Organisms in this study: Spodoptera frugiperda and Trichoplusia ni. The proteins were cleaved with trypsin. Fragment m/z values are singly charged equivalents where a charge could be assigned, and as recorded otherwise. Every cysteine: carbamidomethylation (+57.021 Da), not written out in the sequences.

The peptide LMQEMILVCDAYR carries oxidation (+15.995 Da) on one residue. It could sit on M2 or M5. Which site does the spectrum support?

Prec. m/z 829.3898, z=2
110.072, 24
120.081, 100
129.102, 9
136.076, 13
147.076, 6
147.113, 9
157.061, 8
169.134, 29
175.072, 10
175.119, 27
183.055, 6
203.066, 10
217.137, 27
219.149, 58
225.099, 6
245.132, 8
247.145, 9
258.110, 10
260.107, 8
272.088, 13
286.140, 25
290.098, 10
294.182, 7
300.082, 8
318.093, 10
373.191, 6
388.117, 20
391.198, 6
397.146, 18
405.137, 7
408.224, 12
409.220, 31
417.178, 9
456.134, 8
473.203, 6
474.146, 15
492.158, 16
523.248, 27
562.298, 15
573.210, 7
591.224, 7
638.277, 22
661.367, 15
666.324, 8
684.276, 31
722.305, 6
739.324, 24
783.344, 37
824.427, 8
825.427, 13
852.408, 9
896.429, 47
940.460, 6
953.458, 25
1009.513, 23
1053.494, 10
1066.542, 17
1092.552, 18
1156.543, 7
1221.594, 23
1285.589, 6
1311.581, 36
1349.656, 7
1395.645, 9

Assigned site M5: LMQEM(+15.99)ILVCDAYR. Evidence: b2 at 245.132, b3 at 373.191 and y9 at 1156.543. Fits M5. Does not fit M2.

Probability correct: 99%
Ion assignments: {"175.119": "y1 +R", "409.220": "y3 +AY", "684.276": "y5 +CD", "783.344": "y6 +V", "896.429": "y7 +L", "1009.513": "y8 +I", "1156.543": "y9 +M(+15.99)", "1285.589": "y10 +E", "245.132": "b2 +LM", "373.191": "b3 +Q", "1092.552": "y9-64", "1221.594": "y10-64", "1349.656": "y11-64", "1395.645": "y11-18", "217.137": "a2", "136.076": "immonium Y"}
Probable co-eluting peptide: SSDSDVITLTDDNFK, 2+, precursor 828.88. Ions: y1 147.113, b2 175.072, b3 290.098, y2 294.182, y3 408.224, b5 492.158, y4 523.248, b6 591.224, y5 638.277, y6 739.324, y7 852.408, y8 953.458, y9 1066.542